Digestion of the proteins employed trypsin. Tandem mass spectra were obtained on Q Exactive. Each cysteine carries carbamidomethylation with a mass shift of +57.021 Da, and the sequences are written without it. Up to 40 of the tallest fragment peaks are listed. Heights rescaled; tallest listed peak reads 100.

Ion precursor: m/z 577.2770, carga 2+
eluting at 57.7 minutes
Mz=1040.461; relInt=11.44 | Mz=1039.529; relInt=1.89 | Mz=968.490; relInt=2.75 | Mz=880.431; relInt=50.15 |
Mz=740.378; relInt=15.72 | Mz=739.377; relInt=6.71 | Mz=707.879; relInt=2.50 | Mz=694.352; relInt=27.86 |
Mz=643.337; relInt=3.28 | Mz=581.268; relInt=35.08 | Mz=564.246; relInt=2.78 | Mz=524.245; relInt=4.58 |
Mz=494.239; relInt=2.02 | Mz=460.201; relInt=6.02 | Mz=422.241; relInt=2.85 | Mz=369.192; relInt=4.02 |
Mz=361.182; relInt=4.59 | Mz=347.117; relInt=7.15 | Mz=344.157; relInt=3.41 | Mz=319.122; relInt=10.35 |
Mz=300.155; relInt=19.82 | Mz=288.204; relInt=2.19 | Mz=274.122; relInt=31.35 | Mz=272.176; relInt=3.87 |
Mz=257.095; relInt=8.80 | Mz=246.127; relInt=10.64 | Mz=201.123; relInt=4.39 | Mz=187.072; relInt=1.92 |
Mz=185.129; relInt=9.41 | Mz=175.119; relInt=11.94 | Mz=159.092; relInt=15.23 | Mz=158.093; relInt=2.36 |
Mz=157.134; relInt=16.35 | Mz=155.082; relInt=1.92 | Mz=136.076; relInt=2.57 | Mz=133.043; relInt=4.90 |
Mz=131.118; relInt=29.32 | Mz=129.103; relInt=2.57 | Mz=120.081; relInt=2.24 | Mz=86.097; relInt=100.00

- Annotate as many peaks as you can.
  y1 (175.119) | y3 (361.182) | y4 (524.245) | y5 (581.268) | y6 (694.352) | y7 (880.431) | y8 (1040.461) | b2 (274.122) | b3 (460.201) | y1-NH3 (158.093) | y3-NH3 (344.157) | y5-NH3 (564.246) | a2 (246.127) | internal GE (187.072) | internal CW-CO (319.122) | internal CW (347.117) | immonium L/I (86.097) | immonium C(cam) (133.043) | immonium Y (136.076) | immonium W (159.092)

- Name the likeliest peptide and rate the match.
  ICWLGYGER - very high

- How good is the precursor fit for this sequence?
  The error is +0.7 ppm, given a calculated m/z of 577.2766.